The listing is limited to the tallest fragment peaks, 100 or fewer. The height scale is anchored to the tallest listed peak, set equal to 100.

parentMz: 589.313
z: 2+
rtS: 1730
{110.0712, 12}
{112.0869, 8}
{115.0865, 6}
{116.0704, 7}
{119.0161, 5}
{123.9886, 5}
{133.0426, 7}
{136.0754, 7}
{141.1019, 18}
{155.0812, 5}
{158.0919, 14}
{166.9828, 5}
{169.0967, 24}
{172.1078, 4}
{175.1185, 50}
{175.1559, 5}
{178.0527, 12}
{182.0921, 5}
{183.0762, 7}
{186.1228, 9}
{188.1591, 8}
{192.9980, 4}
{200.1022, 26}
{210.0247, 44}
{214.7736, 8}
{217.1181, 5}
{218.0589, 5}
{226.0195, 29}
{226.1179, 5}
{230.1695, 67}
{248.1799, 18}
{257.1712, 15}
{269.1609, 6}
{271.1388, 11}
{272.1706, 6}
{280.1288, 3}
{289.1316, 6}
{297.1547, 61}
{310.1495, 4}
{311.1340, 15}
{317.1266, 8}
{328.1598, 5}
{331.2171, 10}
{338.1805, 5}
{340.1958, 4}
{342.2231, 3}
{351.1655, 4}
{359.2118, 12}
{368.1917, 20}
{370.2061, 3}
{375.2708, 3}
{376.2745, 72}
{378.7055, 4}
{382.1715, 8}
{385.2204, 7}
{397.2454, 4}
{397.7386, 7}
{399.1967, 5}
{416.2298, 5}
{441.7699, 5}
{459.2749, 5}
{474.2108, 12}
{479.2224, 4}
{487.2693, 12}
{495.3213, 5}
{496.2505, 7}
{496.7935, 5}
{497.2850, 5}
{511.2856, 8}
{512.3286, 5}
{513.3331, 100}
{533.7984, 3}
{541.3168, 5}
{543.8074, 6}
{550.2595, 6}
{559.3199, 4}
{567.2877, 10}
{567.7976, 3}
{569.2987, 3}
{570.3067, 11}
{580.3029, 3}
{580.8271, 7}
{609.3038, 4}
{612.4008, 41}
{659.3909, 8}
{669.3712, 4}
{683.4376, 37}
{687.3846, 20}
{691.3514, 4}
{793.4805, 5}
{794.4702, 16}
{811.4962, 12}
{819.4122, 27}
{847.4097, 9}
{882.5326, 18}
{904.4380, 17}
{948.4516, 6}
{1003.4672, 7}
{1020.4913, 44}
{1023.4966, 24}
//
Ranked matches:
  [+229.1629]-EGATVC[+57.0215]GVR, 99%
Modified residues: a TMT 6/10/11-plex tag on the N-terminus and carbamidomethylation on C6 | Share of listed intensity explained: 24% | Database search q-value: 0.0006
Peak annotations:
mz,ion
112.0869,immonium R-NH3
133.0426,immonium C(cam)
158.0919,y(1)-NH3+
175.1185,y(1)+
230.1695,whole tag
331.2171,a(1)+
359.2118,b(1)+
416.2298,b(2)+
459.2749,a(3)+
474.2108,y(4)-NH3+
487.2693,b(3)+
570.3067,b(4)-H2O+
580.3029,precursor-H2O++
659.3909,a(5)+
669.3712,b(5)-H2O+
687.3846,b(5)+
691.3514,y(6)+
819.4122,y(8)+
847.4097,b(6)+
904.4380,b(7)+

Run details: Proteins were cut into peptides with trypsin.